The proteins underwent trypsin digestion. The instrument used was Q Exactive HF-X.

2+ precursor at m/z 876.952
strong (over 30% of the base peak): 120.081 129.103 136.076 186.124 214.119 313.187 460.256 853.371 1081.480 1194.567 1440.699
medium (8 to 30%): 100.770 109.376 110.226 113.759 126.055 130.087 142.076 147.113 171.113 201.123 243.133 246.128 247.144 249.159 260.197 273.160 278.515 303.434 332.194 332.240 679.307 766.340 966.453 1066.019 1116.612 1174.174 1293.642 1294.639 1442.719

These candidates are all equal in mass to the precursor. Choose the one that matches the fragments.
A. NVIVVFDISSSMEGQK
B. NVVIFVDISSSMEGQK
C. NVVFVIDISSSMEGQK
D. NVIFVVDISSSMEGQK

C, i.e. NVVFVIDISSSMEGQK.

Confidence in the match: fairly high, 90%
Peak annotations:
| m/z | ion |
|---|---|
| 120.081 | imm. F |
| 129.103 | y1-H2O |
| 130.087 | y1-NH3 |
| 147.113 | y1 |
| 186.124 | a2 |
| 201.123 | internal IS |
| 214.119 | b2 |
| 247.144 | internal VF |
| 313.187 | b3 |
| 332.194 | y3 |
| 460.256 | b4 |
| 679.307 | y6 |
| 766.340 | y7 |
| 853.371 | y8 |
| 966.453 | y9 |
| 1081.480 | y10 |
| 1194.567 | y11 |
| 1293.642 | y12 |
| 1294.639 | y12 isotope |
| 1440.699 | y13 |